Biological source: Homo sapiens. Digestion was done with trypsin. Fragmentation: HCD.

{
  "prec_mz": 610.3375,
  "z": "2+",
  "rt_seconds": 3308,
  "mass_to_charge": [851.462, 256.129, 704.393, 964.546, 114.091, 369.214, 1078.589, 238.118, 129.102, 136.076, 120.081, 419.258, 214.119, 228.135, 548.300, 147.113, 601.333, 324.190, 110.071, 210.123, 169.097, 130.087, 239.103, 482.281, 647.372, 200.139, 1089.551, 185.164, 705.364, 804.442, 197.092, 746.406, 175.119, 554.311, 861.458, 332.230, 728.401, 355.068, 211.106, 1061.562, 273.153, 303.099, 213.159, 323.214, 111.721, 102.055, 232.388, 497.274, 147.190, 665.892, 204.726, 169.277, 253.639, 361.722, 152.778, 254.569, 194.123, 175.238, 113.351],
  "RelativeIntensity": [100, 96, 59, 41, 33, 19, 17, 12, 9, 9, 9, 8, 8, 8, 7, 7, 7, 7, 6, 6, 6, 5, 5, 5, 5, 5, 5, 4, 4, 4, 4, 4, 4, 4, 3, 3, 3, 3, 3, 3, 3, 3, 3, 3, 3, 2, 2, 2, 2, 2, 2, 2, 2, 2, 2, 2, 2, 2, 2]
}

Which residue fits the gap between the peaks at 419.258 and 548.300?
With a residue mass of 129.043, glutamate (E) matches the gap of 129.042.

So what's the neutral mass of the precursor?
1218.660 Da. Working: subtract the proton mass 1.00728 from the m/z, then multiply by 2.

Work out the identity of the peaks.
y1: 147.11
y3: 332.23
y4: 419.26
y5: 548.30
y6: 647.37
y6++: 324.19
y7: 704.39
y8: 851.46
y9: 964.55
y10: 1078.59
b2: 256.13
b3: 369.21
y1-H2O: 129.10
y1-NH3: 130.09
y10-NH3: 1061.56
b2-H2O: 238.12
b2-NH3: 239.10
a1: 114.09
a2: 228.14
prec-H2O++: 601.33
int. SGK: 273.15
immonium E: 102.06
immonium F: 120.08

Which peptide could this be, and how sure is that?
[Acetyl]-VNIFGVESGKK - 0.99

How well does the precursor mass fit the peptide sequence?
Against the calculated m/z of 610.3377, the error is -0.3 ppm.